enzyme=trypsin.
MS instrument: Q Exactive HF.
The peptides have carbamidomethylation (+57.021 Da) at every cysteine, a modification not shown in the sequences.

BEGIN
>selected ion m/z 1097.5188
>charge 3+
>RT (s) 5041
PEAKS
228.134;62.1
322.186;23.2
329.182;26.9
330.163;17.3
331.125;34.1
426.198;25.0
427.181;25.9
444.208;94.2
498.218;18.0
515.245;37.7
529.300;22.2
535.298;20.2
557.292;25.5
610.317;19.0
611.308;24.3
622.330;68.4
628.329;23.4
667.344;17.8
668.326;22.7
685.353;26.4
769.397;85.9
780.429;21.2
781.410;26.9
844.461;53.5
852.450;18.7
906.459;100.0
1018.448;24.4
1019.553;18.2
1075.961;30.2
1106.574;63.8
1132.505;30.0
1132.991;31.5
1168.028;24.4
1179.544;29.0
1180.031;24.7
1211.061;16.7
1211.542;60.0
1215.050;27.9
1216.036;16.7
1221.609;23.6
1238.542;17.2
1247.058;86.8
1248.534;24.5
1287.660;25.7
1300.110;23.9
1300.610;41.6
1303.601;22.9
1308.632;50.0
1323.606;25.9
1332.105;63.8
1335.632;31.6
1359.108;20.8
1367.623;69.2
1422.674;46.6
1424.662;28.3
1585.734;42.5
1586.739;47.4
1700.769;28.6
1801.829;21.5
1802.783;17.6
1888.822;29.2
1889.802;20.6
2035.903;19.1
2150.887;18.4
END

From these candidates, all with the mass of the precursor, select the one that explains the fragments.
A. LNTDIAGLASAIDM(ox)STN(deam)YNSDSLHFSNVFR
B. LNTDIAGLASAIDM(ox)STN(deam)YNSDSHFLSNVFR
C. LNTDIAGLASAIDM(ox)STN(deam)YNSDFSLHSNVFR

The answer is A.

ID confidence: 95%
Peaks accounted for: b2 228.134; y2 322.186; b3 329.182; TDI internal 330.163; NTD internal 331.125; b4-H2O 426.198; b4-NH3 427.181; b4 444.208; a5 529.300; y4 535.298; b5 557.292; b6-H2O 610.317; y10(2+) 611.308; y5 622.330; b6 628.329; b7-H2O 667.344; b7-NH3 668.326; b7 685.353; y6 769.397; b8-H2O 780.429; b8-NH3 781.410; b9-NH3 852.450; y7 906.459; y17(2+) 1018.448; y8 1019.553; y18(2+) 1075.961; y9 1106.574; y19(2+) 1132.505; y20(2+) 1168.028; y21(2+) 1211.542; y22-CH4SO(2+) 1215.050; y10 1221.609; y22-NH3(2+) 1238.542; y22(2+) 1247.058; y24-CH4SO(2+) 1300.110; y24-CH4SO(2+) M+1 1300.610; y23(2+) 1303.601; y11 1308.632; y24-NH3(2+) 1323.606; y24(2+) 1332.105; y25-CH4SO(2+) 1335.632; y25-NH3(2+) 1359.108; y25(2+) 1367.623; y12 1422.674; y13 1585.734; y13 M+1 1586.739; y14 1700.769; y15 1801.829; y16 1888.822; y17 2035.903; y18 2150.887